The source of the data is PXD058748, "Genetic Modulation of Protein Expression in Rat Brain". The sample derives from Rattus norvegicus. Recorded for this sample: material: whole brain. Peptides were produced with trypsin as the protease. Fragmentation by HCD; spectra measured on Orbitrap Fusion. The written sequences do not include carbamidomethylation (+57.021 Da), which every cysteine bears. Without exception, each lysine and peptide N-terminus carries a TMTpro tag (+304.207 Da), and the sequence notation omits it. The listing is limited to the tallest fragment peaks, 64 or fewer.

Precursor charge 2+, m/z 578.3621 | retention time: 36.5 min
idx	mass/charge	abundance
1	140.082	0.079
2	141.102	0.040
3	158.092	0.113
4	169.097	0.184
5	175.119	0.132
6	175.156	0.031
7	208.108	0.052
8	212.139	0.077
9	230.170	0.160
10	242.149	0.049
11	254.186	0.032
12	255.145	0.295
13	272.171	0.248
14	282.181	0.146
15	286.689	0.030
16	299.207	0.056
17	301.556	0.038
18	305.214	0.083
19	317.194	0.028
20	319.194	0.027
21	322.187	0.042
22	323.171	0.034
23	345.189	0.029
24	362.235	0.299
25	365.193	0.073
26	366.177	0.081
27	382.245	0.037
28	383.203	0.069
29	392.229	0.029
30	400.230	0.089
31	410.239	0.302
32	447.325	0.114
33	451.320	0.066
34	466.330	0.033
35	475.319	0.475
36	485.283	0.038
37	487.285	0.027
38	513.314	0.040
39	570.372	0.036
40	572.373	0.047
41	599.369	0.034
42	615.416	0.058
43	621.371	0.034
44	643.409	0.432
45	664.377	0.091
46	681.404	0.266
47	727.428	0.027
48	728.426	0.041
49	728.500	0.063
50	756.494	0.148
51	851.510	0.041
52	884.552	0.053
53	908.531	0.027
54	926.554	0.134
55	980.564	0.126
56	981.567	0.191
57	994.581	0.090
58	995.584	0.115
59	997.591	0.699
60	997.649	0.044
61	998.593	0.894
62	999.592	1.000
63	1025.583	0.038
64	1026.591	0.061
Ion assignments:
475.319: b2
643.409: b4
410.239: int. PAIQ
362.235: b1
255.145: y2-NH3
681.404: y6
272.171: y2
756.494: b5
282.181: int. LPA
175.119: y1
447.325: a2
158.092: y1-NH3
664.377: y6-NH3
400.230: y3
305.214: whole tag
383.203: y3-NH3
728.500: a5
615.416: a4
884.552: b6
572.373: b3
513.314: y4
ID: GLPAIQPR (confidence 99%)
Modifications: only the fixed ones
Chemical formula: C46[13C]7H91N13[15N]2O13
Calculated monoisotopic mass: 1154.7096 Da
Precursor error: +0.0 ppm
Intensity explained: 42%
Bond coverage: 7 of 7
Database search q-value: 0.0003
Species: Rattus norvegicus
Residues the ladder does not order: none